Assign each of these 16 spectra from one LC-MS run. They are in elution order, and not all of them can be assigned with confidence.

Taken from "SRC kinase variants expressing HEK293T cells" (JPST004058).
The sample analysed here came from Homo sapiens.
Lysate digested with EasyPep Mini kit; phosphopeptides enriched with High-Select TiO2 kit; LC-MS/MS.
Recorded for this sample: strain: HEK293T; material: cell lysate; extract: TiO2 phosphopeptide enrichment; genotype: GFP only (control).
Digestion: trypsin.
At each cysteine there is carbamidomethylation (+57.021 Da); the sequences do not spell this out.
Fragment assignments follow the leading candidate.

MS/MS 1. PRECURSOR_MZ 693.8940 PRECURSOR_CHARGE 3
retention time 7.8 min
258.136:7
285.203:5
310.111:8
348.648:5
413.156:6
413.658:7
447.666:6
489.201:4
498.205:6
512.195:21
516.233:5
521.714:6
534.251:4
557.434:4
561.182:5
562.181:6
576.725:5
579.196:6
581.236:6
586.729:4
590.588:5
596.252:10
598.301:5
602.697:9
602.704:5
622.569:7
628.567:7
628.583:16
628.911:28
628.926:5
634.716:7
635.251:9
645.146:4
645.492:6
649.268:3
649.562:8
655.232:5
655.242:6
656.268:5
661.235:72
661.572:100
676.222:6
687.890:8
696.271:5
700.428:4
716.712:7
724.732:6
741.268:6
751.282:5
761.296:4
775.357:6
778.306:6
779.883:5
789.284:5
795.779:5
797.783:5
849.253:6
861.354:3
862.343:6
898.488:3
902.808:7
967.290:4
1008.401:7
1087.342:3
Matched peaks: 534.251 y4; 649.268 y5; 778.306 y6; 285.203 b2; 581.236 b4; 696.271 b5; 413.156 b6++; 561.182 b8++; 967.290 b14++; 516.233 y4-H2O; 761.296 y6-NH3; 861.354 y7-H3PO4; 579.196 y9-H3PO4++; 849.253 y13-H3PO4++; 598.301 b5-H3PO4; 447.666 b7-H3PO4++; 512.195 b8-H3PO4++; 602.697 b9-H3PO4++; 724.732 b11-H3PO4++; 661.235 precursor-H3PO4+++; 687.890 precursor-H2O+++; 661.572 precursor-H3PO4+++ isotope
Candidate: KRS[+79.9663]EDES[+79.9663]ET[+79.9663]EDEEEK
Estimated confidence: 98%
Modified residues: phosphorylation on S3, phosphorylation on S7 and phosphorylation on T9; Molecular formula: C71H117N20O46P3; Monoisotopic mass: 2078.6644 Da; Bond coverage: 9 of 14

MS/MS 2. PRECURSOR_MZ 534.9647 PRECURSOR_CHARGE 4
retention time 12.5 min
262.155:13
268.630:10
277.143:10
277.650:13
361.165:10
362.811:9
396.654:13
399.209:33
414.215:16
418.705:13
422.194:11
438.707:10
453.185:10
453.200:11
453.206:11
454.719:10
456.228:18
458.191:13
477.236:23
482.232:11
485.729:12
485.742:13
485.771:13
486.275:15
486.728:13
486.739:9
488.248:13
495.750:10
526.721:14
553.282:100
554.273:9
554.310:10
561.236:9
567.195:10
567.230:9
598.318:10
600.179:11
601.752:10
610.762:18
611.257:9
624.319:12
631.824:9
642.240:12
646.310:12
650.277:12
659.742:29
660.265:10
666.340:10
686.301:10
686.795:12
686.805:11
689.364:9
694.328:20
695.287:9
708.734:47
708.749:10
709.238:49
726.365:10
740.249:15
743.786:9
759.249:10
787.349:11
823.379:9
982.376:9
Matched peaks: 399.209 y3; 456.228 y4; 553.282 y5; 277.143 y5++; 624.319 y6; 708.734 b12++; 268.630 y5-NH3++; 659.742 b12-H3PO4++; 743.786 b14-H3PO4++; 709.238 b12++ isotope
Candidate: HAS[+79.9663]SS[+79.9663]PES[+79.9663]PKPAPAPGSHR
Estimated confidence: 25%
Also possible: HASS[+79.9663]S[+79.9663]PES[+79.9663]PKPAPAPGSHR, probability 20%; another sequence or form, probability 55%

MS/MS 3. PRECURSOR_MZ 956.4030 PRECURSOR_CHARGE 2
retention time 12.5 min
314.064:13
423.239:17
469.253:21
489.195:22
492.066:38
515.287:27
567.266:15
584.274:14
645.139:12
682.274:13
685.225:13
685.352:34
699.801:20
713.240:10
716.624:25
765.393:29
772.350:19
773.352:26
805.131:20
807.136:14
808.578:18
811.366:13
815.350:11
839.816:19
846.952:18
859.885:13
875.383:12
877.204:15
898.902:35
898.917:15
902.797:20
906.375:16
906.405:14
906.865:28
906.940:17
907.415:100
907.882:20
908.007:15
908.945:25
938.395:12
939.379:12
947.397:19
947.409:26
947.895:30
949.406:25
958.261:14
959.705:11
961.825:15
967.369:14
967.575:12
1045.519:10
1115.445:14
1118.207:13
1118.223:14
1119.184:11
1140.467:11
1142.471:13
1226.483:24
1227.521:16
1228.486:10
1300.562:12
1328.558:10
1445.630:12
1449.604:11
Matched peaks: 515.287 y5; 682.274 y6; 1140.467 y11; 1227.521 y12; 1328.558 y13; 907.882 y18++; 469.253 b5; 584.274 b6; 772.350 b8; 811.366 b9-H2O; 907.415 precursor-H3PO4++; 947.397 precursor-H2O++; 947.895 precursor-NH3++
Candidate: PVSGQDTSGNTEGS[+79.9663]PAAEK
Estimated confidence: 65%
Also possible: PVSGQDTSGNT[+79.9663]EGSPAAEK, probability 10%; another sequence or form, probability 25%

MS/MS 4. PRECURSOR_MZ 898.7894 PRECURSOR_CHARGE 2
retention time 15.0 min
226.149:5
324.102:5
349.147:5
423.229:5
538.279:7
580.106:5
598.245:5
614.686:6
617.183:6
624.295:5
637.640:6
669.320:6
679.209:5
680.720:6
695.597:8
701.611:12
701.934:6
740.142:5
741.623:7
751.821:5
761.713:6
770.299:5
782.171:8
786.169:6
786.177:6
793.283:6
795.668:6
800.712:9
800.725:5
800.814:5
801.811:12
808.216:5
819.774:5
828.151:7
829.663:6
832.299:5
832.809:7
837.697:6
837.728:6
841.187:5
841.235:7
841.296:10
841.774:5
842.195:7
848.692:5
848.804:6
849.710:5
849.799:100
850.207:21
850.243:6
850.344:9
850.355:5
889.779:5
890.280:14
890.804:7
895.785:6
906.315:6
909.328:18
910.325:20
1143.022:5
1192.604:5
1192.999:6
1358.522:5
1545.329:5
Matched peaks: none
Candidate: none found

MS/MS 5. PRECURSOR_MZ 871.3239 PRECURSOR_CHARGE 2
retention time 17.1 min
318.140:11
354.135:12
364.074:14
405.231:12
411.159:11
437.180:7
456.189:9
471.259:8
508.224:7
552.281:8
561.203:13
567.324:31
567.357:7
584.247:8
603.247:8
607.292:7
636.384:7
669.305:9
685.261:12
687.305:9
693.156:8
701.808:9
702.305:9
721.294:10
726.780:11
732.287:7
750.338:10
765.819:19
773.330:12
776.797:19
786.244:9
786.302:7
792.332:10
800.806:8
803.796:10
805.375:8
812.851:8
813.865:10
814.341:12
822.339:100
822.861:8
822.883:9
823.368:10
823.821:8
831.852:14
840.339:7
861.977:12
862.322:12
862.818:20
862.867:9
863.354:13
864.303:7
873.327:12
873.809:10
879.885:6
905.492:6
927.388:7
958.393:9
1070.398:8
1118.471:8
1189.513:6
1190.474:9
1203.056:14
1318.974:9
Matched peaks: none
Candidate: none found

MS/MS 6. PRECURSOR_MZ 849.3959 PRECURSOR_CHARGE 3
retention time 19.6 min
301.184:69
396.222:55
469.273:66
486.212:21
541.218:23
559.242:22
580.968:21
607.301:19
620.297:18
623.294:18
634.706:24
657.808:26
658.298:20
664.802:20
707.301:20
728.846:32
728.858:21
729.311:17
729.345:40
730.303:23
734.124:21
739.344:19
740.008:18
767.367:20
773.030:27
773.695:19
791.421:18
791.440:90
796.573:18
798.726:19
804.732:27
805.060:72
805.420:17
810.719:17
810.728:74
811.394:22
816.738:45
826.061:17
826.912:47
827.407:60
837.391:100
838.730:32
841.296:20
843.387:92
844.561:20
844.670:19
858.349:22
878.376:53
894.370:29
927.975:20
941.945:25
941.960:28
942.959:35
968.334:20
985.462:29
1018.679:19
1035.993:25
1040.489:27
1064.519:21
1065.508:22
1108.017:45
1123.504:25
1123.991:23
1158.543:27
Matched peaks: 301.184 y3; 469.273 y5; 791.440 y8; 396.222 y8++; 664.802 y13++; 728.846 y14++; 826.912 y16++; 941.945 y18++; 985.462 y19++; 1035.993 y20++; 1064.519 y21++; 1108.017 y22++; 1158.543 y23++; 894.370 b9; 878.376 b17++; 1123.504 b22++; 559.242 b6-H2O; 658.298 b13-H2O++; 816.738 precursor-H3PO4+++; 843.387 precursor-H2O+++; 729.345 y14++ isotope; 827.407 y16++ isotope
Candidate: ETTSGTSTEPVKN[+0.9840]SS[+79.9663]PAPPQPAPGK
Estimated confidence: 55%
Also possible: another sequence or form, probability 45%

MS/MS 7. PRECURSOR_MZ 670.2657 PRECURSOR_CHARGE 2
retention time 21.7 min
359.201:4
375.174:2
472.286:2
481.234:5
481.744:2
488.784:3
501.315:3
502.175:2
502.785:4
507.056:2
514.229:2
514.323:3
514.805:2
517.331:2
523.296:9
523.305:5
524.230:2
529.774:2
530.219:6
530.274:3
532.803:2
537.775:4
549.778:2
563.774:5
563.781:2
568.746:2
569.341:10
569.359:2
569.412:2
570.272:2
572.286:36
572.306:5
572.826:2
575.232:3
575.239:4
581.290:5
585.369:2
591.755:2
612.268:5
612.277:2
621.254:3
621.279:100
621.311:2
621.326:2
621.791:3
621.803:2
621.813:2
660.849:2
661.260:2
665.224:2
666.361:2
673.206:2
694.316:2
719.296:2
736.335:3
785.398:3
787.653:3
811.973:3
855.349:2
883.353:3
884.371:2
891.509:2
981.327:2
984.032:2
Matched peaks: 359.201 y3; 472.286 y4; 569.341 y5; 736.335 y6; 530.219 y8++; 981.327 b7; 481.234 y8-H3PO4++; 537.775 y9-H3PO4++; 673.206 b5-H3PO4; 883.353 b7-H3PO4; 621.279 precursor-H3PO4++; 661.260 precursor-H2O++
Candidate: S[+79.9663]LS[+79.9663]RS[+79.9663]PLPSR
Estimated confidence: 99%
Modified residues: phosphorylation on S1, phosphorylation on S3 and phosphorylation on S5; Molecular formula: C46H85N16O24P3; Monoisotopic mass: 1338.5135 Da; Bond coverage: 5 of 9

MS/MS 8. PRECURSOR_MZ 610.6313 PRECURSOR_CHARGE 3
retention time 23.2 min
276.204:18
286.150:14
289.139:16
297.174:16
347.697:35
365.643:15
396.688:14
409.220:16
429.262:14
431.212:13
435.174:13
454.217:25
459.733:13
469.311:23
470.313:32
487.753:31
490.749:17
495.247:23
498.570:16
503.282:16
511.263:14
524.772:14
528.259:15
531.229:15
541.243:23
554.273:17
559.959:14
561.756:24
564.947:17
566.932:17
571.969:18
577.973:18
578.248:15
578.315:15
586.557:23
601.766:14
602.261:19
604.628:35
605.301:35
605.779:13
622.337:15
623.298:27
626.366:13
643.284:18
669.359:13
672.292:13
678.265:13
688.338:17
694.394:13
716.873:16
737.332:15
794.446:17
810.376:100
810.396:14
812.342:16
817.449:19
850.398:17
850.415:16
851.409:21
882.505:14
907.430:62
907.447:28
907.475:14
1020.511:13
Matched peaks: 469.311 y4; 810.376 y7; 490.749 y9++; 850.398 b8; 907.430 b9; 454.217 b9++; 1020.511 b10; 554.273 b11++; 396.688 y7-H2O++; 882.505 y9-H3PO4; 688.338 y13-H2O++; 716.873 y14-H3PO4++; 672.292 b13-H2O++; 577.973 precursor-H3PO4+++; 604.628 precursor-H2O+++
Candidate: LGEHGQLDGLSSS[+79.9663]PPKK
Estimated confidence: 35%
Also possible: another sequence or form, probability 65%

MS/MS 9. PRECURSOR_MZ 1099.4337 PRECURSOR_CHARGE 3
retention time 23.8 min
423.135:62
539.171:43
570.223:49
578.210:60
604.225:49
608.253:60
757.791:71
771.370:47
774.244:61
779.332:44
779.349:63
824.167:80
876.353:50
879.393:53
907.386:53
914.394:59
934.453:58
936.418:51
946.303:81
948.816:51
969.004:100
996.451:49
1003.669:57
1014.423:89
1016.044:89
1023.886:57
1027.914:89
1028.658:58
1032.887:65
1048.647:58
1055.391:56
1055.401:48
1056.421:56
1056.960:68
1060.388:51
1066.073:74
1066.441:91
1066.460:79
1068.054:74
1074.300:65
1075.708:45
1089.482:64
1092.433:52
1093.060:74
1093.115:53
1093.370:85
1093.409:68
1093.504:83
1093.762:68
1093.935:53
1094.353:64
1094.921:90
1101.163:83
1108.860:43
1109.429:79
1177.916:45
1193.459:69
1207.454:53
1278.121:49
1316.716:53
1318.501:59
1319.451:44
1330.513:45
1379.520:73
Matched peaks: 771.370 b7; 1319.451 y12-H2O; 1023.886 y19-NH3++; 1318.501 y25-NH3++; 1066.441 precursor-H3PO4+++; 1093.115 precursor-H2O+++; 1093.409 precursor-NH3+++
Candidate: LAQDSQQGGMESPQVEADSGDGDSS[+79.9663]EYQDGK with an M+1 precursor
Estimated confidence: 15%
Also possible: LAQDSQQGGMESPQVEADSGDGDS[+79.9663]SEYQDGK with an M+1 precursor, probability 15%; S[+79.9663]QQCNGKDDCGDGSDEASCPKVNVVTCTK, probability 5%; another sequence or form, probability 65%

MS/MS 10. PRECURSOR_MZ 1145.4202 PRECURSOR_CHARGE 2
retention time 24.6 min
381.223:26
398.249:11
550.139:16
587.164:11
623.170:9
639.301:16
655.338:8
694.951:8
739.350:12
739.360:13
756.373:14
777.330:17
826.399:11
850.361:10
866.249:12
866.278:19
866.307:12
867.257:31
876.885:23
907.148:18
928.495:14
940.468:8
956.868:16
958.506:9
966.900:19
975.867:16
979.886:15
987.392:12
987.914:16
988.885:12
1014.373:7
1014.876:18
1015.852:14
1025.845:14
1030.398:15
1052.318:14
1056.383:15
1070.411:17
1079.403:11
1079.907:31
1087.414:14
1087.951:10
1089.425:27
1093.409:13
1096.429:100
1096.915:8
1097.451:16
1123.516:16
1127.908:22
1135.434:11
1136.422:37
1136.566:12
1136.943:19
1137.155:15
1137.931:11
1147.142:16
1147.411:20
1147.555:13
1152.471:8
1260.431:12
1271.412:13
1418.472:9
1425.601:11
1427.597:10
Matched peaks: 866.249 y7; 1052.318 y9; 398.249 b3; 655.338 b5; 756.373 b6; 1123.516 b9; 777.330 b13++; 956.868 b16++; 1014.373 b17++; 975.867 y17-H3PO4++; 1015.852 y17-H2O++; 381.223 b3-NH3; 739.360 b6-NH3; 826.399 b7-NH3; 850.361 b15-H3PO4++; 1096.429 precursor-H3PO4++; 1136.422 precursor-H2O++
Candidate: QIRPCTSLS[+79.9663]DGEEDEDDED
Estimated confidence: 60%
Also possible: QIRPCTS[+79.9663]LSDGEEDEDDED, probability 35%

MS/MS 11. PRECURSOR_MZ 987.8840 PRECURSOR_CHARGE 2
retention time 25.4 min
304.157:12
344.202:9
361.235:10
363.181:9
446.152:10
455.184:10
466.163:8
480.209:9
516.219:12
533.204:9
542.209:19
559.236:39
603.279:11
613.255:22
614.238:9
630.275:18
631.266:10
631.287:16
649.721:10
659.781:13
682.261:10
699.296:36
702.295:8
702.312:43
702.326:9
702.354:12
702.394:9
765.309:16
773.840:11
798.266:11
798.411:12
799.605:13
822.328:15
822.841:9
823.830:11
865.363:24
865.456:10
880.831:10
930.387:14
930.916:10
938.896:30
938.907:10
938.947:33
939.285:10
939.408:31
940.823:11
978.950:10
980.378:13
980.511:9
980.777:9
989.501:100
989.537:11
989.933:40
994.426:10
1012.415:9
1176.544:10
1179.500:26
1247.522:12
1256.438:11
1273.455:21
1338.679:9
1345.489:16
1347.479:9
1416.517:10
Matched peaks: 304.157 y2; 702.312 y6; 865.363 y7; 994.426 y8; 1345.489 y11; 1416.517 y12; 765.309 y13++; 822.328 y14++; 930.387 y16++; 446.152 b4; 559.236 b5; 630.275 b6; 1273.455 b11; 1247.522 y11-H3PO4; 659.781 y12-H3PO4++; 542.209 b5-NH3; 613.255 b6-NH3; 699.296 b7-H2O; 1012.415 b10-H3PO4; 1256.438 b11-NH3; 938.896 precursor-H3PO4++
Candidate: DSENLASPS[+79.9663]EYPEN[+0.9840]GER
Estimated confidence: 65%
Also possible: another sequence or form, probability 35%

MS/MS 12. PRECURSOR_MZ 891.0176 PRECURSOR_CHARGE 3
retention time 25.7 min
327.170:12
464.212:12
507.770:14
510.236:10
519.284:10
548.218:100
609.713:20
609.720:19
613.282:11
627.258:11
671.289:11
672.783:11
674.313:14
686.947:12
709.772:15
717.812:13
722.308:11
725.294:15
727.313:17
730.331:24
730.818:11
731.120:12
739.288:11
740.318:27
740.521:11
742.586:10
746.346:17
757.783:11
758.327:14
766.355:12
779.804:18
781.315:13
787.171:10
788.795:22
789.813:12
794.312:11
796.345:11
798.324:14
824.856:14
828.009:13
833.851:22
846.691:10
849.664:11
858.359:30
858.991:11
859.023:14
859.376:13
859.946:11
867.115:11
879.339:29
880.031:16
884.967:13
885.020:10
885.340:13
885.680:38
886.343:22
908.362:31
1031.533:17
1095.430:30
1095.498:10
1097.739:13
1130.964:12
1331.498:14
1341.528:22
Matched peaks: 730.331 y6; 1095.430 y9; 548.218 y9++; 627.258 y11++; 727.313 y13++; 1130.964 y20++; 725.294 b6; 609.713 b10++; 1331.498 b11; 709.772 b12++; 788.795 b14++; 794.312 b7-H3PO4; 908.362 b8-H3PO4; 779.804 b14-H2O++; 858.359 precursor-H3PO4+++; 885.020 precursor-H2O+++; 885.340 precursor-NH3+++; 885.680 precursor-NH3+++ isotope
Candidate: SRS[+79.9663]LSNS[+79.9663]NPDISGTPTS[+79.9663]PDDEVR
Estimated confidence: 25%
Also possible: S[+79.9663]RSLSNS[+79.9663]NPDISGTPTS[+79.9663]PDDEVR, probability 20%; SRSLS[+79.9663]NS[+79.9663]NPDISGTPTS[+79.9663]PDDEVR, probability 20%; another sequence or form, probability 35%

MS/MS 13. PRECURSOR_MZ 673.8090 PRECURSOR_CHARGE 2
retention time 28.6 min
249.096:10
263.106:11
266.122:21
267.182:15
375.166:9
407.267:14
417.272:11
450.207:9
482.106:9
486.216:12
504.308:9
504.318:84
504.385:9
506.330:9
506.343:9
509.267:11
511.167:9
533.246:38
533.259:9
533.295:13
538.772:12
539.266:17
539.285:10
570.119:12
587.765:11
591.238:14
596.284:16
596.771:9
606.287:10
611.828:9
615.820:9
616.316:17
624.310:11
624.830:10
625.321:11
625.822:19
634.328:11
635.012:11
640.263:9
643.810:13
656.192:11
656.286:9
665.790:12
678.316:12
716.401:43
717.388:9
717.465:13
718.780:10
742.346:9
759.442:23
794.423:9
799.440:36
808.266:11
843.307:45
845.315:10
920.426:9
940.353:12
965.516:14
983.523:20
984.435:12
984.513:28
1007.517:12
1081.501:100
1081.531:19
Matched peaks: 407.267 y3; 504.318 y4; 716.401 y6; 984.435 y8; 1081.501 y9; 266.122 b2; 450.207 b4; 843.307 b7; 940.353 b8; 799.440 y7-H3PO4; 983.523 y9-H3PO4; 596.284 y10-H2O++; 596.771 y10-NH3++; 249.096 b2-NH3; 533.246 b5-H3PO4; 624.830 precursor-H3PO4++
Candidate: HQPST[+79.9663]PDPFLK
Estimated confidence: 95%
Modified residues: phosphorylation on T5; Molecular formula: C58H88N15O20P; Monoisotopic mass: 1345.6068 Da; Bond coverage: 6 of 10

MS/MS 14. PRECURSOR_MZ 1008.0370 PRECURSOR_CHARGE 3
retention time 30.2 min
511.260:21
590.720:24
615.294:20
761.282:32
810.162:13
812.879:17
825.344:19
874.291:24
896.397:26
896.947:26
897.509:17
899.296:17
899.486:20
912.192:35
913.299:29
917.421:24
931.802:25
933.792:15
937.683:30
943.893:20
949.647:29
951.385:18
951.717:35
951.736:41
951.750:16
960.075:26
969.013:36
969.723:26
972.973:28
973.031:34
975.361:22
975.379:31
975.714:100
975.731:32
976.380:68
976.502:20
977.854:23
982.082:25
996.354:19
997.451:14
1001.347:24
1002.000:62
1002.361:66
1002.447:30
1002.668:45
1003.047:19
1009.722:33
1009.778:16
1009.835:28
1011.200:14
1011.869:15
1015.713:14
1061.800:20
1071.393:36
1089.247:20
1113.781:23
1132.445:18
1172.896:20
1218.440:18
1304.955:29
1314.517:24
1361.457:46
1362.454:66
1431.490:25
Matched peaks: 896.397 y8; 997.451 y9; 976.380 y16++; 1071.393 b9; 874.291 b14++; 931.802 b15++; 1172.896 b19++; 1361.457 b22++; 511.260 b5-H3PO4; 975.379 precursor-H3PO4+++; 1002.361 precursor-NH3+++; 975.714 precursor-H3PO4+++ isotope
Candidate: GRLDS[+79.9663]SEMDHS[+79.9663]ENEDYTMSS[+79.9663]PLPGK
Estimated confidence: 20%
Also possible: GRLDSS[+79.9663]EMDHS[+79.9663]ENEDYTMSS[+79.9663]PLPGK, probability 15%; another sequence or form, probability 65%

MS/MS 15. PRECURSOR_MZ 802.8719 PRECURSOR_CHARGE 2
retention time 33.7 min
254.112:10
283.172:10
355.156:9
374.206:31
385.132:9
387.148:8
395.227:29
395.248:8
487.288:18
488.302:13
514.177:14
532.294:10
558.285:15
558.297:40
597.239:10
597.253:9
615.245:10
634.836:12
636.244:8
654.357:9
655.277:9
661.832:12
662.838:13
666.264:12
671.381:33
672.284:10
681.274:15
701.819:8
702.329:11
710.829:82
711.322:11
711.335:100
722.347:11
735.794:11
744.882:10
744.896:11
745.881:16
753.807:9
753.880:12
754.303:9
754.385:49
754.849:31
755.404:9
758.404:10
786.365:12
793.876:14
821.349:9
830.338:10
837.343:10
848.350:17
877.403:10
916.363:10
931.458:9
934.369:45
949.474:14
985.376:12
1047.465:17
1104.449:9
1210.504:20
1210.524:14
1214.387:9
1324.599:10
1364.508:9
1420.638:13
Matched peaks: 597.239 y5; 934.369 y8; 1047.465 y9; 1210.504 y10; 1420.638 y12; 710.829 y12++; 395.227 b4; 558.297 b5; 671.381 b6; 758.404 b7; 916.363 y8-H2O; 949.474 y9-H3PO4; 597.253 y10-NH3++; 661.832 y12-H3PO4++; 701.819 y12-H2O++; 702.329 y12-NH3++; 753.880 precursor-H3PO4++; 793.876 precursor-H2O++; 374.206 int. PIY; 487.288 int. PIYI; 711.335 y12++ isotope
Candidate: PSPIYISSYSS[+79.9663]PAR
Estimated confidence: 60%
Also possible: PSPIYISSYS[+79.9663]SPAR, probability 25%; another sequence or form, probability 15%

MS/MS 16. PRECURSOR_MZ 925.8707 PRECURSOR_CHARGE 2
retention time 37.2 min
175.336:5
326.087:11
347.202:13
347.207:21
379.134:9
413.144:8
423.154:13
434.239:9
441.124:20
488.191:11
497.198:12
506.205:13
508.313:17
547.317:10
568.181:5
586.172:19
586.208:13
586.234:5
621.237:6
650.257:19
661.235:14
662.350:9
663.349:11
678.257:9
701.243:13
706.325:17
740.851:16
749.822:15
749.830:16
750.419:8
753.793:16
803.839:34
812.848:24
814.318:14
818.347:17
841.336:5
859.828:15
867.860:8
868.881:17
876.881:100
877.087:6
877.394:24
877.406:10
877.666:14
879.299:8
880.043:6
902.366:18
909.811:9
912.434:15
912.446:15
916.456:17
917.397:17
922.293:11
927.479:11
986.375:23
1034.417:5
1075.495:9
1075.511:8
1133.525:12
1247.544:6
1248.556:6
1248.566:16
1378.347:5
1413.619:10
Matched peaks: 347.202 y3; 434.239 y4; 547.317 y5; 662.350 y6; 912.446 y8; 1075.511 y9; 1247.544 y11; 441.124 b3; 506.205 b4-H3PO4; 586.172 b4-H2O; 621.237 b5-H3PO4; 678.257 b6-H3PO4; 326.087 a2; 876.881 precursor-H3PO4++; 423.154 int. SYN[+0.9840]G; 1248.556 y11 isotope
Candidate: S[+79.9663]WSYN[+0.9840]GYYSDLSTAR
Estimated confidence: 90%
Modified residues: phosphorylation on S1 and deamidation on N5; Molecular formula: C79H108N19O31P; Monoisotopic mass: 1849.7196 Da; Bond coverage: 8 of 14